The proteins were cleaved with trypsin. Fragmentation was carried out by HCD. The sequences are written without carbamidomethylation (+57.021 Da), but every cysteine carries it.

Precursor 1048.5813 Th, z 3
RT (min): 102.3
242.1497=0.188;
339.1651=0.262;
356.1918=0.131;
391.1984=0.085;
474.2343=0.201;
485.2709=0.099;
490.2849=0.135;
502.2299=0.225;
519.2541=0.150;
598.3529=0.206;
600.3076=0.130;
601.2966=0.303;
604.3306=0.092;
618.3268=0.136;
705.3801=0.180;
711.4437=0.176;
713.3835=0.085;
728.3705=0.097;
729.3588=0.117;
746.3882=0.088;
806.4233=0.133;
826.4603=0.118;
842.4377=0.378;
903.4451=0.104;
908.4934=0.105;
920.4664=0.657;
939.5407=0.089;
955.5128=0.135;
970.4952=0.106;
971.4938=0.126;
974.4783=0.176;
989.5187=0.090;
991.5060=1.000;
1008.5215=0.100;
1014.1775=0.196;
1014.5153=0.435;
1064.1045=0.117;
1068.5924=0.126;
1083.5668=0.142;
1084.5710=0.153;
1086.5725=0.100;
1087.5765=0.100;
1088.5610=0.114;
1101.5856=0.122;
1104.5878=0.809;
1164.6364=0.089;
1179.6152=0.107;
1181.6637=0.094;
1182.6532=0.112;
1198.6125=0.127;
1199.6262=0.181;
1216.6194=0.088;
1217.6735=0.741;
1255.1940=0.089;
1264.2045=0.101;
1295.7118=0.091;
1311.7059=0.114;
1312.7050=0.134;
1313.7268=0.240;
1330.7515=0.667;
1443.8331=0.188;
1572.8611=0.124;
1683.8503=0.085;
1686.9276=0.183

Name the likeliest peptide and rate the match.
QLNYVQLEIDIKNEIIILANTTNTELK (99%)

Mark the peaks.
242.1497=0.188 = b_2+;
339.1651=0.262 = b_3-NH3+;
356.1918=0.131 = b_3+;
391.1984=0.085 = LNY internal;
474.2343=0.201 = ?;
485.2709=0.099 = IKNE internal;
490.2849=0.135 = y_4+;
502.2299=0.225 = b_4-NH3+;
519.2541=0.150 = b_4+;
598.3529=0.206 = ?;
600.3076=0.130 = b_5-H2O+;
601.2966=0.303 = b_5-NH3+;
604.3306=0.092 = y_5+;
618.3268=0.136 = b_5+;
705.3801=0.180 = y_6+;
711.4437=0.176 = ?;
713.3835=0.085 = ?;
728.3705=0.097 = b_6-H2O+;
729.3588=0.117 = b_6-NH3+;
746.3882=0.088 = b_6+;
806.4233=0.133 = y_7+;
826.4603=0.118 = ?;
842.4377=0.378 = b_7-NH3+;
903.4451=0.104 = y_8-NH3+;
908.4934=0.105 = ?;
920.4664=0.657 = y_8+;
939.5407=0.089 = ?;
955.5128=0.135 = b_16-NH3++;
970.4952=0.106 = b_8-H2O+;
971.4938=0.126 = b_8-NH3+;
974.4783=0.176 = y_9-NH3+;
989.5187=0.090 = ?;
991.5060=1.000 = y_9+;
1008.5215=0.100 = ?;
1014.1775=0.196 = ?;
1014.5153=0.435 = ?;
1064.1045=0.117 = ?;
1068.5924=0.126 = b_18-NH3++;
1083.5668=0.142 = b_9-H2O+;
1084.5710=0.153 = b_9-NH3+;
1086.5725=0.100 = y_10-H2O+;
1087.5765=0.100 = y_10-NH3+;
1088.5610=0.114 = ?;
1101.5856=0.122 = b_9+;
1104.5878=0.809 = y_10+;
1164.6364=0.089 = ?;
1179.6152=0.107 = ?;
1181.6637=0.094 = ?;
1182.6532=0.112 = ?;
1198.6125=0.127 = b_10-H2O+;
1199.6262=0.181 = b_10-H2O+ isotope;
1216.6194=0.088 = b_10+;
1217.6735=0.741 = y_11+;
1255.1940=0.089 = y_22-NH3++;
1264.2045=0.101 = ?;
1295.7118=0.091 = ?;
1311.7059=0.114 = b_11-H2O+;
1312.7050=0.134 = b_11-H2O+ isotope;
1313.7268=0.240 = y_12-NH3+;
1330.7515=0.667 = y_12+;
1443.8331=0.188 = y_13+;
1572.8611=0.124 = y_14+;
1683.8503=0.085 = b_14-NH3+;
1686.9276=0.183 = y_15+

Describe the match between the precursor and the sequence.
The calculated value is m/z 1048.5781, and the resulting error is +3.0 ppm.

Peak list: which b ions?
b2, b3, b4, b5, b6, b9 and b10.